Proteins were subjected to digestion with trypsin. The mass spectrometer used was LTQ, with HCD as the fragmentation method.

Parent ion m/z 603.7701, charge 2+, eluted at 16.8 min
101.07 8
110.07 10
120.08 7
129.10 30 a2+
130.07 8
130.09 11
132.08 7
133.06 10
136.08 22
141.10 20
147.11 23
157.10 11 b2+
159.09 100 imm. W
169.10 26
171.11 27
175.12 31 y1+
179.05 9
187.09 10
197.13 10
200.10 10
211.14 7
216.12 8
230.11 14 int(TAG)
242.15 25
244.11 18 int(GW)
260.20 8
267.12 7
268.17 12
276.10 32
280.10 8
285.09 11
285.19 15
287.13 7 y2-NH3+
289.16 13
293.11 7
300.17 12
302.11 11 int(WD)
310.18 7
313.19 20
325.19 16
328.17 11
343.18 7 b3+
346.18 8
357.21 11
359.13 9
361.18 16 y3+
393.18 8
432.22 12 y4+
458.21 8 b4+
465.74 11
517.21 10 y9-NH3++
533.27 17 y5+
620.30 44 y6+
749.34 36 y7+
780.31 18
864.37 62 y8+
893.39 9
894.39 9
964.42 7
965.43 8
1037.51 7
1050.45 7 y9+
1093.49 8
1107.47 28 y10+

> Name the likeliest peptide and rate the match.
- VGWDESTAGER	99%

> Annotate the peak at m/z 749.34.
Peak m/z 749.34 -> y7+: the last 7 residues (ESTAGER), charge 1+.